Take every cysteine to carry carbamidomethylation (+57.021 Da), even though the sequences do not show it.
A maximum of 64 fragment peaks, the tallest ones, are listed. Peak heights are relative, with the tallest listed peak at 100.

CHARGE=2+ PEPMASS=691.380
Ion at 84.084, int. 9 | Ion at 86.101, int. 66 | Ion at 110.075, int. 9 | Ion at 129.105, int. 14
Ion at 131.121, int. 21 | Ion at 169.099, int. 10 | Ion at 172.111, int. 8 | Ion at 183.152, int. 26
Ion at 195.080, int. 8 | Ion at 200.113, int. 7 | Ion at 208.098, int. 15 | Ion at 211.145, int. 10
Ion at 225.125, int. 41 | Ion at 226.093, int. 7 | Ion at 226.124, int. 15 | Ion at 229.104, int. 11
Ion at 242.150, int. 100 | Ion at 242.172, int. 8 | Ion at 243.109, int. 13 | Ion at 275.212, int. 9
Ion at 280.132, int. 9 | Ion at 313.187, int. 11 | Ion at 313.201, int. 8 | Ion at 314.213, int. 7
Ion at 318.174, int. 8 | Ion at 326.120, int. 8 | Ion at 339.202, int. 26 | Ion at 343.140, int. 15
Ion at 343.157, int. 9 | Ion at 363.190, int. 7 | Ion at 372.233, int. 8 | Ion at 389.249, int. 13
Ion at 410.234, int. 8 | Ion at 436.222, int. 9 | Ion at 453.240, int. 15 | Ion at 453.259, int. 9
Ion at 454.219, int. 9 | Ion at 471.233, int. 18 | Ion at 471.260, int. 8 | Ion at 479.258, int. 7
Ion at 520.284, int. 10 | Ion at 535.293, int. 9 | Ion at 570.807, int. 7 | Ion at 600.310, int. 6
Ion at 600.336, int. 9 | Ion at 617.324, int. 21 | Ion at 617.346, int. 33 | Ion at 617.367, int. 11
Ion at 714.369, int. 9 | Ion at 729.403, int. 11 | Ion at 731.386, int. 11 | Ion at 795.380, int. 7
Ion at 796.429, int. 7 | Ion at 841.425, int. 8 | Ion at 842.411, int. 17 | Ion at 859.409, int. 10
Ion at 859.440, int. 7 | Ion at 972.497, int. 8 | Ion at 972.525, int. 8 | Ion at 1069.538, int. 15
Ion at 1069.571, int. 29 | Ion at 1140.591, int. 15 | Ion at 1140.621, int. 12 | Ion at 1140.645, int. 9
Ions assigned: 275.212 (y2 +KK), 389.249 (y3 +N), 520.284 (y4 +M), 617.346 (y5 +P), 731.386 (y6 +N), 859.440 (y7 +Q), 972.525 (y8 +L), 1069.571 (y9 +P), 535.293 (y9++), 1140.621 (y10 +A), 570.807 (y10++), 242.150 (b2 +IQ), 313.187 (b3 +A), 410.234 (b4 +P), 600.310 (y5-NH3), 714.369 (y6-NH3), 842.411 (y7-NH3), 225.125 (b2-NH3), 339.202 (int(PLQ)), 343.140 (int(NPM))
Top candidate: IQAPLQNPMNKK (99%)
Modifications: none | Matched intensity: 42% | Cleavages seen: 9 of 11 | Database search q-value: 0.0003

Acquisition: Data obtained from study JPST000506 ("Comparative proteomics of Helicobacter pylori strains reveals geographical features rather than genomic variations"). The sample: organism: Helicobacter pylori. Peptides were produced with trypsin as the protease.